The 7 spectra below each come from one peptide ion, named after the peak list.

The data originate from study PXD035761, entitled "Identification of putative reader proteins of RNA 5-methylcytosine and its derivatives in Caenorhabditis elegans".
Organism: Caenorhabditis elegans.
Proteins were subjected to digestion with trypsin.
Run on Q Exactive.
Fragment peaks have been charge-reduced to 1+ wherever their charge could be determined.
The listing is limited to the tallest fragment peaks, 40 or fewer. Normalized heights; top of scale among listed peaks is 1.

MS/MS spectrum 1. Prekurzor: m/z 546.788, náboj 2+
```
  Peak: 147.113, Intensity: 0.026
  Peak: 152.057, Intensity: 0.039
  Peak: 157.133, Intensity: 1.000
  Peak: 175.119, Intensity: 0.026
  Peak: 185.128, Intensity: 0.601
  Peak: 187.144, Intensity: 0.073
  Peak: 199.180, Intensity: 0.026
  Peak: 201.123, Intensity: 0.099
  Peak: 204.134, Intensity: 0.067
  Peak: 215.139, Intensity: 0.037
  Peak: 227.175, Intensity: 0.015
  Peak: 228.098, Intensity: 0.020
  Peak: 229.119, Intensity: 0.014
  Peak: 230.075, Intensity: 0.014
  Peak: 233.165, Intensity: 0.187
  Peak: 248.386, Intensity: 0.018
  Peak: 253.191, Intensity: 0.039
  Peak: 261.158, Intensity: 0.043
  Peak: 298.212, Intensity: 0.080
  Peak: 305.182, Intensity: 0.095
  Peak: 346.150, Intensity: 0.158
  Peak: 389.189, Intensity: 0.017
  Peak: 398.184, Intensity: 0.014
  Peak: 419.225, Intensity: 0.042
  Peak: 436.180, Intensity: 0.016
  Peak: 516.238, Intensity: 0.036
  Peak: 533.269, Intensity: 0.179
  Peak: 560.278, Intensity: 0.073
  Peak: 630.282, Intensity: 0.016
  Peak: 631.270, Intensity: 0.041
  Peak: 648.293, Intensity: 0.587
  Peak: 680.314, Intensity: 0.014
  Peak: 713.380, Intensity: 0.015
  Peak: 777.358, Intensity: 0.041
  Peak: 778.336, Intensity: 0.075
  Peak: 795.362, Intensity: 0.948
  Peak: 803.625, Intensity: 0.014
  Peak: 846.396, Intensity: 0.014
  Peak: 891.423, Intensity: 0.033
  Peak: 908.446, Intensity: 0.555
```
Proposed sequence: ALLFDNNTGK
Probability correct: 99%
Assigned peaks:
```
  Peak: 147.113, Intensity: 0.026 = y1
  Peak: 152.057, Intensity: 0.039 = none
  Peak: 157.133, Intensity: 1.000 = a2
  Peak: 175.119, Intensity: 0.026 = none
  Peak: 185.128, Intensity: 0.601 = b2
  Peak: 187.144, Intensity: 0.073 = none
  Peak: 199.180, Intensity: 0.026 = int LL-CO
  Peak: 201.123, Intensity: 0.099 = none
  Peak: 204.134, Intensity: 0.067 = y2
  Peak: 215.139, Intensity: 0.037 = none
  Peak: 227.175, Intensity: 0.015 = int LL
  Peak: 228.098, Intensity: 0.020 = none
  Peak: 229.119, Intensity: 0.014 = none
  Peak: 230.075, Intensity: 0.014 = int DN
  Peak: 233.165, Intensity: 0.187 = int LF-CO
  Peak: 248.386, Intensity: 0.018 = none
  Peak: 253.191, Intensity: 0.039 = none
  Peak: 261.158, Intensity: 0.043 = int LF
  Peak: 298.212, Intensity: 0.080 = b3
  Peak: 305.182, Intensity: 0.095 = y3
  Peak: 346.150, Intensity: 0.158 = none
  Peak: 389.189, Intensity: 0.017 = none
  Peak: 398.184, Intensity: 0.014 = y7++
  Peak: 419.225, Intensity: 0.042 = y4
  Peak: 436.180, Intensity: 0.016 = none
  Peak: 516.238, Intensity: 0.036 = y5-NH3
  Peak: 533.269, Intensity: 0.179 = y5
  Peak: 560.278, Intensity: 0.073 = none
  Peak: 630.282, Intensity: 0.016 = y6-H2O
  Peak: 631.270, Intensity: 0.041 = y6-NH3
  Peak: 648.293, Intensity: 0.587 = y6
  Peak: 680.314, Intensity: 0.014 = none
  Peak: 713.380, Intensity: 0.015 = none
  Peak: 777.358, Intensity: 0.041 = y7-H2O
  Peak: 778.336, Intensity: 0.075 = y7-NH3
  Peak: 795.362, Intensity: 0.948 = y7
  Peak: 803.625, Intensity: 0.014 = none
  Peak: 846.396, Intensity: 0.014 = none
  Peak: 891.423, Intensity: 0.033 = y8-NH3
  Peak: 908.446, Intensity: 0.555 = y8
```

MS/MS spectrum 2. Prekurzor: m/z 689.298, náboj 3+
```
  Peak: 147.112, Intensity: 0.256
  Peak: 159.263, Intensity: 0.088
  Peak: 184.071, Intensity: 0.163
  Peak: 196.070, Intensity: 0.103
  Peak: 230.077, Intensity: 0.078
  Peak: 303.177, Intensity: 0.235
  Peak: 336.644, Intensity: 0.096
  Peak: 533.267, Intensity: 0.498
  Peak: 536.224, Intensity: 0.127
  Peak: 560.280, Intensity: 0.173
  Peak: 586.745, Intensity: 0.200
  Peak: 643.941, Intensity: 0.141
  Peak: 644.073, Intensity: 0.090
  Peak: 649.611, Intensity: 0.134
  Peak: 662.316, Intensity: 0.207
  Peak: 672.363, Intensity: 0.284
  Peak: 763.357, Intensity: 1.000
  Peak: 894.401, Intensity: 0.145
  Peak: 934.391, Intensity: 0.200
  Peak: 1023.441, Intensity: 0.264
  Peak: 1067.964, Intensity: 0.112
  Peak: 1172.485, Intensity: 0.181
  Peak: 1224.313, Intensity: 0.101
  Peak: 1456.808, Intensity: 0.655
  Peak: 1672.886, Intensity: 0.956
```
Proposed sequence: TPEDREWEEMTETEQR
Probability correct: 90%
Assigned peaks:
```
  Peak: 147.112, Intensity: 0.256 = none
  Peak: 159.263, Intensity: 0.088 = none
  Peak: 184.071, Intensity: 0.163 = none
  Peak: 196.070, Intensity: 0.103 = none
  Peak: 230.077, Intensity: 0.078 = none
  Peak: 303.177, Intensity: 0.235 = y2
  Peak: 336.644, Intensity: 0.096 = none
  Peak: 533.267, Intensity: 0.498 = y4
  Peak: 536.224, Intensity: 0.127 = none
  Peak: 560.280, Intensity: 0.173 = none
  Peak: 586.745, Intensity: 0.200 = b9++
  Peak: 643.941, Intensity: 0.141 = none
  Peak: 644.073, Intensity: 0.090 = none
  Peak: 649.611, Intensity: 0.134 = none
  Peak: 662.316, Intensity: 0.207 = y5
  Peak: 672.363, Intensity: 0.284 = none
  Peak: 763.357, Intensity: 1.000 = y6
  Peak: 894.401, Intensity: 0.145 = y7
  Peak: 934.391, Intensity: 0.200 = y14++
  Peak: 1023.441, Intensity: 0.264 = y8
  Peak: 1067.964, Intensity: 0.112 = none
  Peak: 1172.485, Intensity: 0.181 = b9
  Peak: 1224.313, Intensity: 0.101 = none
  Peak: 1456.808, Intensity: 0.655 = none
  Peak: 1672.886, Intensity: 0.956 = none
```

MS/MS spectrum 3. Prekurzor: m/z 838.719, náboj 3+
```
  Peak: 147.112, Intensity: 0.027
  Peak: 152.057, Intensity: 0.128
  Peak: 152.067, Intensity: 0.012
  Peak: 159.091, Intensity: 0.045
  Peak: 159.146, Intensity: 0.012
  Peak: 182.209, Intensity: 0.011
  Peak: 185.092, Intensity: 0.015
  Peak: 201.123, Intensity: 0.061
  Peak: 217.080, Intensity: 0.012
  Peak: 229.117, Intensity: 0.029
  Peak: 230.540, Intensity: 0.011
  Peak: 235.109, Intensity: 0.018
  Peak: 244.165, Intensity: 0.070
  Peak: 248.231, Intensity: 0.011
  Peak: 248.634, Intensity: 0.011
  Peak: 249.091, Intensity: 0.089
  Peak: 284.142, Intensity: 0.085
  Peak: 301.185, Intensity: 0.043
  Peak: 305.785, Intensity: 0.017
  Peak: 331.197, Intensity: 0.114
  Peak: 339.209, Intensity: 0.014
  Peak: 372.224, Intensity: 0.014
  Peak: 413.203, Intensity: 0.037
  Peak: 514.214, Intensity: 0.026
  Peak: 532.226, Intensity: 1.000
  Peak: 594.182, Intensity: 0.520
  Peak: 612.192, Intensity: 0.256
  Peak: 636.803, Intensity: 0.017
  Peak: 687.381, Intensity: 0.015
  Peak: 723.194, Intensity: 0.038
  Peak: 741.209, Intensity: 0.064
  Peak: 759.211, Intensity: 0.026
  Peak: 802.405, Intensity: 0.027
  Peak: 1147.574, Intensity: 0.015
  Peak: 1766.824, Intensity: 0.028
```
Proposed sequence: DLTTSQAFQDFDTNQDGWISPK
Probability correct: 90%
Assigned peaks:
```
  Peak: 147.112, Intensity: 0.027 = y1
  Peak: 152.057, Intensity: 0.128 = none
  Peak: 152.067, Intensity: 0.012 = none
  Peak: 159.091, Intensity: 0.045 = immonium W
  Peak: 159.146, Intensity: 0.012 = none
  Peak: 182.209, Intensity: 0.011 = none
  Peak: 185.092, Intensity: 0.015 = none
  Peak: 201.123, Intensity: 0.061 = a2
  Peak: 217.080, Intensity: 0.012 = none
  Peak: 229.117, Intensity: 0.029 = b2
  Peak: 230.540, Intensity: 0.011 = none
  Peak: 235.109, Intensity: 0.018 = none
  Peak: 244.165, Intensity: 0.070 = y2
  Peak: 248.231, Intensity: 0.011 = none
  Peak: 248.634, Intensity: 0.011 = none
  Peak: 249.091, Intensity: 0.089 = none
  Peak: 284.142, Intensity: 0.085 = none
  Peak: 301.185, Intensity: 0.043 = none
  Peak: 305.785, Intensity: 0.017 = none
  Peak: 331.197, Intensity: 0.114 = y3
  Peak: 339.209, Intensity: 0.014 = none
  Peak: 372.224, Intensity: 0.014 = none
  Peak: 413.203, Intensity: 0.037 = b4-H2O
  Peak: 514.214, Intensity: 0.026 = none
  Peak: 532.226, Intensity: 1.000 = none
  Peak: 594.182, Intensity: 0.520 = none
  Peak: 612.192, Intensity: 0.256 = none
  Peak: 636.803, Intensity: 0.017 = none
  Peak: 687.381, Intensity: 0.015 = y6
  Peak: 723.194, Intensity: 0.038 = none
  Peak: 741.209, Intensity: 0.064 = none
  Peak: 759.211, Intensity: 0.026 = none
  Peak: 802.405, Intensity: 0.027 = y7
  Peak: 1147.574, Intensity: 0.015 = none
  Peak: 1766.824, Intensity: 0.028 = none
```

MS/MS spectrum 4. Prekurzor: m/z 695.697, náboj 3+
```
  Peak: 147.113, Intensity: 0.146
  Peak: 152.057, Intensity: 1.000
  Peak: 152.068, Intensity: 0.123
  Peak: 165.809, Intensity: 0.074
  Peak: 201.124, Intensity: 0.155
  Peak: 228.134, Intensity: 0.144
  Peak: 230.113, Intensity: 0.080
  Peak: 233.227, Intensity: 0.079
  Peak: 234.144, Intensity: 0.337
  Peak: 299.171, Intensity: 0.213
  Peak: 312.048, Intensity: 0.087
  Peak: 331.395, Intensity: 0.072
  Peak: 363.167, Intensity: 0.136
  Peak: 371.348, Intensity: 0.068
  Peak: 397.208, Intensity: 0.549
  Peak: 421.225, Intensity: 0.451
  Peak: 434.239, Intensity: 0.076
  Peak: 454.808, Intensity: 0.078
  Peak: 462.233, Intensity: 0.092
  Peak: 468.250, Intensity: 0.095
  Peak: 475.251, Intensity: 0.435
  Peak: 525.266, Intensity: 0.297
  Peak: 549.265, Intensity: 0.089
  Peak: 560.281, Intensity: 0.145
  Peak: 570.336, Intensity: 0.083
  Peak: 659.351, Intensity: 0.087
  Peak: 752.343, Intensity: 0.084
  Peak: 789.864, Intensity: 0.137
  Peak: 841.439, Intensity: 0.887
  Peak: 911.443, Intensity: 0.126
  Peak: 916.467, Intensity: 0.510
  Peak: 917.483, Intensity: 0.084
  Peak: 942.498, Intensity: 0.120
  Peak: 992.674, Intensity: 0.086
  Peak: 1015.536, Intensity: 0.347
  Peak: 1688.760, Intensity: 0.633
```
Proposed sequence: RTQAIMSQVQTPPTAPGSSK
Probability correct: 90%
Assigned peaks:
```
  Peak: 147.113, Intensity: 0.146 = y1
  Peak: 152.057, Intensity: 1.000 = none
  Peak: 152.068, Intensity: 0.123 = none
  Peak: 165.809, Intensity: 0.074 = none
  Peak: 201.124, Intensity: 0.155 = none
  Peak: 228.134, Intensity: 0.144 = int QV
  Peak: 230.113, Intensity: 0.080 = int TQ
  Peak: 233.227, Intensity: 0.079 = none
  Peak: 234.144, Intensity: 0.337 = y2
  Peak: 299.171, Intensity: 0.213 = none
  Peak: 312.048, Intensity: 0.087 = none
  Peak: 331.395, Intensity: 0.072 = none
  Peak: 363.167, Intensity: 0.136 = none
  Peak: 371.348, Intensity: 0.068 = none
  Peak: 397.208, Intensity: 0.549 = int TPPT
  Peak: 421.225, Intensity: 0.451 = y9++
  Peak: 434.239, Intensity: 0.076 = none
  Peak: 454.808, Intensity: 0.078 = none
  Peak: 462.233, Intensity: 0.092 = none
  Peak: 468.250, Intensity: 0.095 = none
  Peak: 475.251, Intensity: 0.435 = y5
  Peak: 525.266, Intensity: 0.297 = none
  Peak: 549.265, Intensity: 0.089 = none
  Peak: 560.281, Intensity: 0.145 = none
  Peak: 570.336, Intensity: 0.083 = b5
  Peak: 659.351, Intensity: 0.087 = none
  Peak: 752.343, Intensity: 0.084 = none
  Peak: 789.864, Intensity: 0.137 = none
  Peak: 841.439, Intensity: 0.887 = y9
  Peak: 911.443, Intensity: 0.126 = none
  Peak: 916.467, Intensity: 0.510 = b8
  Peak: 917.483, Intensity: 0.084 = none
  Peak: 942.498, Intensity: 0.120 = y10
  Peak: 992.674, Intensity: 0.086 = none
  Peak: 1015.536, Intensity: 0.347 = b9
  Peak: 1688.760, Intensity: 0.633 = none
```

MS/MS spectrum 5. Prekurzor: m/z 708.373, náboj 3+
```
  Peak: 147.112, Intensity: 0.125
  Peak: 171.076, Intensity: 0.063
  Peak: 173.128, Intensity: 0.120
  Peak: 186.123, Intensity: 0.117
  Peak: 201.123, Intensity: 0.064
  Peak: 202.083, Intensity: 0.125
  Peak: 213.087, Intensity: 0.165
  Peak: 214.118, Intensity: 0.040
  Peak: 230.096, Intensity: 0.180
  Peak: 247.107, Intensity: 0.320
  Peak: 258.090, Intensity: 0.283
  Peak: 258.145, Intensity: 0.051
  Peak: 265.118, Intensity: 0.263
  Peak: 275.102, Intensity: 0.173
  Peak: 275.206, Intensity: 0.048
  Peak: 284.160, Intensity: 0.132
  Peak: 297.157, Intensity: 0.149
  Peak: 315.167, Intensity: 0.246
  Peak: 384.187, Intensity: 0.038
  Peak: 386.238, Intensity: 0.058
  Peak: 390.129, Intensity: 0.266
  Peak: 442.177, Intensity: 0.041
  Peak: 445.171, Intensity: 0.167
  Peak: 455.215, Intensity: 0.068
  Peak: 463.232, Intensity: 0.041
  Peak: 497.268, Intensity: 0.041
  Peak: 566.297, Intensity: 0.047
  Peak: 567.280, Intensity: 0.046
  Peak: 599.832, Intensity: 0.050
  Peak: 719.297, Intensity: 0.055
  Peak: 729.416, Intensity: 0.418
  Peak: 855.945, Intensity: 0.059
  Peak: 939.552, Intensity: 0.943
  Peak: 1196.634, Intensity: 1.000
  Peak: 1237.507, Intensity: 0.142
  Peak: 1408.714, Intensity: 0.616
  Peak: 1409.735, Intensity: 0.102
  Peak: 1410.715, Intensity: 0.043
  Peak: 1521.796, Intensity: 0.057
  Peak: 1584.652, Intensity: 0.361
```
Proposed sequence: ISNVTSLPDPC(+57.02)PLPDEIKK
Probability correct: 99%
Assigned peaks:
```
  Peak: 147.112, Intensity: 0.125 = y1
  Peak: 171.076, Intensity: 0.063 = none
  Peak: 173.128, Intensity: 0.120 = a2
  Peak: 186.123, Intensity: 0.117 = int NV-CO
  Peak: 201.123, Intensity: 0.064 = b2
  Peak: 202.083, Intensity: 0.125 = int SN
  Peak: 213.087, Intensity: 0.165 = int PD
  Peak: 214.118, Intensity: 0.040 = int NV
  Peak: 230.096, Intensity: 0.180 = int PC(+57.02)-CO
  Peak: 247.107, Intensity: 0.320 = none
  Peak: 258.090, Intensity: 0.283 = int PC(+57.02)
  Peak: 258.145, Intensity: 0.051 = none
  Peak: 265.118, Intensity: 0.263 = none
  Peak: 275.102, Intensity: 0.173 = none
  Peak: 275.206, Intensity: 0.048 = y2
  Peak: 284.160, Intensity: 0.132 = none
  Peak: 297.157, Intensity: 0.149 = b3-H2O
  Peak: 315.167, Intensity: 0.246 = b3
  Peak: 384.187, Intensity: 0.038 = none
  Peak: 386.238, Intensity: 0.058 = none
  Peak: 390.129, Intensity: 0.266 = none
  Peak: 442.177, Intensity: 0.041 = none
  Peak: 445.171, Intensity: 0.167 = none
  Peak: 455.215, Intensity: 0.068 = int LPDE
  Peak: 463.232, Intensity: 0.041 = none
  Peak: 497.268, Intensity: 0.041 = b5-H2O
  Peak: 566.297, Intensity: 0.047 = none
  Peak: 567.280, Intensity: 0.046 = none
  Peak: 599.832, Intensity: 0.050 = none
  Peak: 719.297, Intensity: 0.055 = none
  Peak: 729.416, Intensity: 0.418 = y6
  Peak: 855.945, Intensity: 0.059 = none
  Peak: 939.552, Intensity: 0.943 = y8
  Peak: 1196.634, Intensity: 1.000 = y10
  Peak: 1237.507, Intensity: 0.142 = none
  Peak: 1408.714, Intensity: 0.616 = y12
  Peak: 1409.735, Intensity: 0.102 = none
  Peak: 1410.715, Intensity: 0.043 = none
  Peak: 1521.796, Intensity: 0.057 = y13
  Peak: 1584.652, Intensity: 0.361 = none
```

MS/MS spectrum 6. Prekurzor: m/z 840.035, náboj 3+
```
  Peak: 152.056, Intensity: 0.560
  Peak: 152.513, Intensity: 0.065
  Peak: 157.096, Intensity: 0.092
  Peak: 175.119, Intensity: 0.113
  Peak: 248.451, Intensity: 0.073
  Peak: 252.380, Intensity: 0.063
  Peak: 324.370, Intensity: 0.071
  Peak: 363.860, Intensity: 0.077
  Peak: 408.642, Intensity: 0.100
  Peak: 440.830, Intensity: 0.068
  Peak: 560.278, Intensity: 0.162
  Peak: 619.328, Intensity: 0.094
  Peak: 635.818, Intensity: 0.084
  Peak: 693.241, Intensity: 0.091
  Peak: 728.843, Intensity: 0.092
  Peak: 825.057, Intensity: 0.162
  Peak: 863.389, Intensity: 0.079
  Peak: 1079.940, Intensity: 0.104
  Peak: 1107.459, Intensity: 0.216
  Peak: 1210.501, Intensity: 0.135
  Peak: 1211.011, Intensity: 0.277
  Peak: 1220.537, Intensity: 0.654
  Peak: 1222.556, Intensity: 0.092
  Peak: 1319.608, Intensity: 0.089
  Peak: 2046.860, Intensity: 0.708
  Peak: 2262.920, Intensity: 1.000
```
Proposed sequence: VGVSESEDSDGHVIEDEDLEMAR
Probability correct: 90%
Assigned peaks:
```
  Peak: 152.056, Intensity: 0.560 = none
  Peak: 152.513, Intensity: 0.065 = none
  Peak: 157.096, Intensity: 0.092 = b2
  Peak: 175.119, Intensity: 0.113 = y1
  Peak: 248.451, Intensity: 0.073 = none
  Peak: 252.380, Intensity: 0.063 = none
  Peak: 324.370, Intensity: 0.071 = none
  Peak: 363.860, Intensity: 0.077 = none
  Peak: 408.642, Intensity: 0.100 = none
  Peak: 440.830, Intensity: 0.068 = none
  Peak: 560.278, Intensity: 0.162 = none
  Peak: 619.328, Intensity: 0.094 = y5
  Peak: 635.818, Intensity: 0.084 = none
  Peak: 693.241, Intensity: 0.091 = none
  Peak: 728.843, Intensity: 0.092 = y12++
  Peak: 825.057, Intensity: 0.162 = none
  Peak: 863.389, Intensity: 0.079 = y7
  Peak: 1079.940, Intensity: 0.104 = y19-NH3++
  Peak: 1107.459, Intensity: 0.216 = y9
  Peak: 1210.501, Intensity: 0.135 = none
  Peak: 1211.011, Intensity: 0.277 = none
  Peak: 1220.537, Intensity: 0.654 = y10
  Peak: 1222.556, Intensity: 0.092 = none
  Peak: 1319.608, Intensity: 0.089 = y11
  Peak: 2046.860, Intensity: 0.708 = y18
  Peak: 2262.920, Intensity: 1.000 = y20
```

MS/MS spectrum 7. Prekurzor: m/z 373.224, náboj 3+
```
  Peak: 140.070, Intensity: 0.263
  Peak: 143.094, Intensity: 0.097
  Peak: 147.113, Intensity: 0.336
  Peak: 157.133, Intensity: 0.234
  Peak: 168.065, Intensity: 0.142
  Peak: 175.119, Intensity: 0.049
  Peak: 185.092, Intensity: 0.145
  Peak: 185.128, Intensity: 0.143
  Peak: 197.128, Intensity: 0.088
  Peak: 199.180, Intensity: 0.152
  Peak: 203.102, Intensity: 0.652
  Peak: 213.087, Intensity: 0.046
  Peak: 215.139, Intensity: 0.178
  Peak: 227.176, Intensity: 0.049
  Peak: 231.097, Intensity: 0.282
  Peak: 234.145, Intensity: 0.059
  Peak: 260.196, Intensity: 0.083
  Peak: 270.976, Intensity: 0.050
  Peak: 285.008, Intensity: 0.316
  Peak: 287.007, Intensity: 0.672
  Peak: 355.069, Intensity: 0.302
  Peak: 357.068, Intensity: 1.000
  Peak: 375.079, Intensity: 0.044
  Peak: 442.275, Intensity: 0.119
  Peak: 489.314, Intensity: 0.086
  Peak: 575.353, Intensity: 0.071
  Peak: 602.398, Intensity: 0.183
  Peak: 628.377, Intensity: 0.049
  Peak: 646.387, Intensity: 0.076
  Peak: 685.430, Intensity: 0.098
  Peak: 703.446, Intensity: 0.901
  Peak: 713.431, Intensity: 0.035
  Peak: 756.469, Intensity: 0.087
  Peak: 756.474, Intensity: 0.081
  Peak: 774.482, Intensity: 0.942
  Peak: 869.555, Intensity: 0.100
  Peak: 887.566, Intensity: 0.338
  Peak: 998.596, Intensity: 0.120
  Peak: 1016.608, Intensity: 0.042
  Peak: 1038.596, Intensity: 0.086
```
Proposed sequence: TELATLRVSK
Probability correct: 99%
Assigned peaks:
```
  Peak: 140.070, Intensity: 0.263 = none
  Peak: 143.094, Intensity: 0.097 = none
  Peak: 147.113, Intensity: 0.336 = y1
  Peak: 157.133, Intensity: 0.234 = int LA-CO
  Peak: 168.065, Intensity: 0.142 = none
  Peak: 175.119, Intensity: 0.049 = none
  Peak: 185.092, Intensity: 0.145 = none
  Peak: 185.128, Intensity: 0.143 = int LA
  Peak: 197.128, Intensity: 0.088 = int TL-H2O
  Peak: 199.180, Intensity: 0.152 = none
  Peak: 203.102, Intensity: 0.652 = a2
  Peak: 213.087, Intensity: 0.046 = b2-H2O
  Peak: 215.139, Intensity: 0.178 = int TL
  Peak: 227.176, Intensity: 0.049 = none
  Peak: 231.097, Intensity: 0.282 = b2
  Peak: 234.145, Intensity: 0.059 = y2
  Peak: 260.196, Intensity: 0.083 = none
  Peak: 270.976, Intensity: 0.050 = none
  Peak: 285.008, Intensity: 0.316 = none
  Peak: 287.007, Intensity: 0.672 = none
  Peak: 355.069, Intensity: 0.302 = none
  Peak: 357.068, Intensity: 1.000 = none
  Peak: 375.079, Intensity: 0.044 = none
  Peak: 442.275, Intensity: 0.119 = int ATLR
  Peak: 489.314, Intensity: 0.086 = y4
  Peak: 575.353, Intensity: 0.071 = none
  Peak: 602.398, Intensity: 0.183 = y5
  Peak: 628.377, Intensity: 0.049 = none
  Peak: 646.387, Intensity: 0.076 = none
  Peak: 685.430, Intensity: 0.098 = y6-H2O
  Peak: 703.446, Intensity: 0.901 = y6
  Peak: 713.431, Intensity: 0.035 = none
  Peak: 756.469, Intensity: 0.087 = none
  Peak: 756.474, Intensity: 0.081 = y7-H2O
  Peak: 774.482, Intensity: 0.942 = y7
  Peak: 869.555, Intensity: 0.100 = y8-H2O
  Peak: 887.566, Intensity: 0.338 = y8
  Peak: 998.596, Intensity: 0.120 = y9-H2O
  Peak: 1016.608, Intensity: 0.042 = y9
  Peak: 1038.596, Intensity: 0.086 = none
```